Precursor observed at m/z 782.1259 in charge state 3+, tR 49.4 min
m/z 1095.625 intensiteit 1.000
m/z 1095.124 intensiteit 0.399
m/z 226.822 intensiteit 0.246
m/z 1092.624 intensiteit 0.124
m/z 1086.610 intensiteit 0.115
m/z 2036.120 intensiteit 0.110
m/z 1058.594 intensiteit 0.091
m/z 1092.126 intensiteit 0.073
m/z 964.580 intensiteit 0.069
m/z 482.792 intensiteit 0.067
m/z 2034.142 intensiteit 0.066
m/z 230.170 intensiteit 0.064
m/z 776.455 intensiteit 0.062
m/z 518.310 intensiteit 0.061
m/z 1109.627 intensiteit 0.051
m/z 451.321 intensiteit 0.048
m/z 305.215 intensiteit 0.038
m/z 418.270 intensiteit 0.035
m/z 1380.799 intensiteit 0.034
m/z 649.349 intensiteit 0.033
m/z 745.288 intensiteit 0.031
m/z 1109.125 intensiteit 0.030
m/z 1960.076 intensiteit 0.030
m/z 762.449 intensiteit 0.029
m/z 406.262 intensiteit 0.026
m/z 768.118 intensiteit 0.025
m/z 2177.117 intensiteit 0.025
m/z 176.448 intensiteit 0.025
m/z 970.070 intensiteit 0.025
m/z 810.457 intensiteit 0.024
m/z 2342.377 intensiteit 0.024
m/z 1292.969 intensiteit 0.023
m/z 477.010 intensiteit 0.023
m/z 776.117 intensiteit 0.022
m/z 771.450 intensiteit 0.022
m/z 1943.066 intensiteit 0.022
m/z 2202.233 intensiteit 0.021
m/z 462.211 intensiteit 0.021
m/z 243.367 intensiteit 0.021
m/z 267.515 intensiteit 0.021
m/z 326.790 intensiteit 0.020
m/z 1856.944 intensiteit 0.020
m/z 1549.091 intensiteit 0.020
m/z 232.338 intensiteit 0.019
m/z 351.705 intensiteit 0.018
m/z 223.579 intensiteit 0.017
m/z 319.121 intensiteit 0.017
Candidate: (+304.21)-TNELK(+304.21)ADEERVK(+304.21)
P(correct): 0.90
Modifications: a TMTpro tag on the N-terminus, a TMTpro tag on K5 and a TMTpro tag on K12 | Mass error: -0.9 ppm | Explained intensity: 14% | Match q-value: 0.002 | Residues the ladder does not order: N2-E3, L4-D7, E9-V11
Peak annotations:
| m/z | ion |
|---|---|
| 964.580 | y5 |
| 482.792 | y5++ |
| 776.455 | precursor-NH3+++ |
| 451.321 | y1 |
| 305.215 | cleaved tag |
| 418.270 | y4++ |
| 1380.799 | b7 |
| 649.349 | b3 |
| 406.262 | b1 |
| 970.070 | y11++ |
| 776.117 | precursor-H2O+++ |

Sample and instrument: The proteins were cleaved with trypsin. The spectra were recorded on Orbitrap Fusion Lumos.